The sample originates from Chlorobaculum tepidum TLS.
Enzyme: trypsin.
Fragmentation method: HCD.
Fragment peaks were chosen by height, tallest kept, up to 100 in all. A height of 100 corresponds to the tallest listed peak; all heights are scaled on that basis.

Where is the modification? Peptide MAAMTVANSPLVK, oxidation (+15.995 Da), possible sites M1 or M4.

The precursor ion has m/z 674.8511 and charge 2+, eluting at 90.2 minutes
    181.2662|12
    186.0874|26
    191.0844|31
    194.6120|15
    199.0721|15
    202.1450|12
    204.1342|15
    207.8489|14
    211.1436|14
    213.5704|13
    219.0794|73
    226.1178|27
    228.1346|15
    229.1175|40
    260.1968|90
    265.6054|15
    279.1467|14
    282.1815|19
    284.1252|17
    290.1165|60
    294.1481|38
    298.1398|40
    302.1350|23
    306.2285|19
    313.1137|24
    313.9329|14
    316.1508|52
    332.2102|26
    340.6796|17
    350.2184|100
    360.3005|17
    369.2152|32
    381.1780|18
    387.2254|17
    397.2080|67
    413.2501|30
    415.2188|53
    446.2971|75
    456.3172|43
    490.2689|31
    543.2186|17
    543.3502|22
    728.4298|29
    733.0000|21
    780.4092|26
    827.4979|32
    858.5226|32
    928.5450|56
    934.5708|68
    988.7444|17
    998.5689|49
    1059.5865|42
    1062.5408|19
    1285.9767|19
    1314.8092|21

The modification is located at M1, i.e. M(+15.99)AAMTVANSPLVK. Take b2 at 219.0794, b3 at 290.1165 and y10 at 1059.5865: this evidence fits M1 and not M4.

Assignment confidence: 0.98
Peak identities: a2 at 191.0844, b2 at 219.0794, b3-CH4SO at 226.1178, b3 at 290.1165, y4 at 456.3172, y5 at 543.3502, y7 at 728.4298, y8 at 827.4979, y9 at 928.5450, y10 at 1059.5865